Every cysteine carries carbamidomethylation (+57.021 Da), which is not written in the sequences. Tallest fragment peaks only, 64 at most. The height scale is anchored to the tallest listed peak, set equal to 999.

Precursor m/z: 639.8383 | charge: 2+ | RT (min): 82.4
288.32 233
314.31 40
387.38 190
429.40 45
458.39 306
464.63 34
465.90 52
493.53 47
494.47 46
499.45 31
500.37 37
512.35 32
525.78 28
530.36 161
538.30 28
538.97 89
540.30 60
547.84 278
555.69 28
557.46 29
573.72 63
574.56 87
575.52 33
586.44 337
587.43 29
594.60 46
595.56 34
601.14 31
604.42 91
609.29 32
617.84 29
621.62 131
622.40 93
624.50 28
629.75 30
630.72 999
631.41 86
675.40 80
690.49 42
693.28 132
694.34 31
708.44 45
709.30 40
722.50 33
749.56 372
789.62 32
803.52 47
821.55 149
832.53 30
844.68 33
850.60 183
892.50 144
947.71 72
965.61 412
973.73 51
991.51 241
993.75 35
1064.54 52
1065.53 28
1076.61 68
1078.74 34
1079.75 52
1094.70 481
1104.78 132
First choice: ALEDTYQAVLR
Confidence: very strong
Modifications: none
Calculated monoisotopic mass: 1277.6616 Da
Precursor mass error: +0.4 ppm
Intensity explained: 75%
Cleavages seen: 10 of 10
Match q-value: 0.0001
From protein: Phenylalanine--tRNA ligase beta subunit (pheT, P17922)
Fragment annotation:
* 630.72 = prec-H2O^2+
* 1094.70 = y9
* 965.61 = y8
* 749.56 = y6
* 586.44 = y5
* 458.39 = y4
* 547.84 = y9^2+
* 991.51 = b9
* 288.32 = y2
* 387.38 = y3
* 850.60 = y7
* 530.36 = b5
* 821.55 = b7
* 892.50 = b8
* 1104.78 = b10
* 693.28 = b6
* 604.42 = y10^2+
* 538.97 = y9-H2O^2+
* 675.40 = b6-H2O
* 803.52 = b7-H2O
* 429.40 = b4
* 314.31 = b3
* 512.35 = b5-H2O
* 694.34 = b6 iso1
* 832.53 = y7-H2O
* 587.43 = y5 iso1

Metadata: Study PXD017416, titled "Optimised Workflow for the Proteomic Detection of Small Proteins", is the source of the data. The analysed material came from Bacillus subtilis subsp. subtilis str. 168. Sample details: strain: 168 trp+; material: cells; extract: trypsin digest; method: LTQ Orbitrap Elite, CID. The sample was digested using trypsin. Dissociation method: CID. The fragment scans are low resolution (about ±0.5 m/z).